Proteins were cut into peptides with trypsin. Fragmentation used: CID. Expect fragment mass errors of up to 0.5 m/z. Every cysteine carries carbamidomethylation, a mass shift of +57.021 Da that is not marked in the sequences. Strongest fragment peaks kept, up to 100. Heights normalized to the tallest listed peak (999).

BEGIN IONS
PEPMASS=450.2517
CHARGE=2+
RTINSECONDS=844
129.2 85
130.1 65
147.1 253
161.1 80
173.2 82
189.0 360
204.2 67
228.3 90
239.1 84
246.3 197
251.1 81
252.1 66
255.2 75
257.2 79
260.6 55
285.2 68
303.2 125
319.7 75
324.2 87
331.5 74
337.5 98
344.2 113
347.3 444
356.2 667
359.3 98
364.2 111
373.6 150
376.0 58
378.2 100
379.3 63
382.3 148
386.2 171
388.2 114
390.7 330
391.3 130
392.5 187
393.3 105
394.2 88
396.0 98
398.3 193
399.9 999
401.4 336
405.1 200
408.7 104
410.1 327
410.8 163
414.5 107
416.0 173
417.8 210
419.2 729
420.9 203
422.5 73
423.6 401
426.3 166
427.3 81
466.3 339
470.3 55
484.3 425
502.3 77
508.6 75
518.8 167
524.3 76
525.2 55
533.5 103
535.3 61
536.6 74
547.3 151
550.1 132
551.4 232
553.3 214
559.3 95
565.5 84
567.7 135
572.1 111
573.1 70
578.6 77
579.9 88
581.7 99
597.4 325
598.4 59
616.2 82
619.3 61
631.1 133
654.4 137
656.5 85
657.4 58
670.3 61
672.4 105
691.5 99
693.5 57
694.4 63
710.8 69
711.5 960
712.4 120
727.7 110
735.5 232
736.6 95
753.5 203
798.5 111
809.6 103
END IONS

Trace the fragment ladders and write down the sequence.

The uncharged mass of the precursor at m/z 450.2517 (2+) is 898.489 Da.

Starting from water plus a proton (19.018), the y series reads from the C-terminus:
y1 147.1: +128.1 = K/Q
y2 246.3: +99.2 = V
y3 347.3: +101.0 = T
y4 484.3: +137.0 = H
y5 597.4: +113.1 = L/I
y6 711.5: +114.1 = N
y7 798.5: +87.0 = S
Intact peptide (MH+) less the final y ion: 101.0 = T

From a start of one proton (1.007), the b ions read from the N-terminal end:
b2 189.0: +188.0 = tentatively G + M, or S + T, order unknown
b3 303.2: +114.2 = N
b5 553.3: +250.1 = tentatively H + L/I, or S + Y, order unknown
b6 654.4: +101.1 = T
b7 753.5: +99.1 = V
From the last b ion up to MH+ less water: 128.0 = K/Q

It matches TSNLHTVK, which is 898.487 Da by calculation. The steps do not tell L from I or K from Q, so the letters chosen there are not shown by the ladders.

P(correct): 0.99
Fragment annotation: y1 = 147.1, y2 = 246.3, y3 = 347.3, y4 = 484.3, y5 = 597.4, y6 = 711.5, y6++ = 356.2, y7 = 798.5, y7++ = 399.9, b2 = 189.0, b3 = 303.2, b5 = 553.3, b6 = 654.4, b7 = 753.5, y1-H2O = 129.2, y6-H2O = 693.5, y6-NH3 = 694.4, b3-H2O = 285.2, b4-H2O = 398.3, b5-H2O = 535.3, a2 = 161.1, y5 M+1 = 598.4, y6 M+1 = 712.4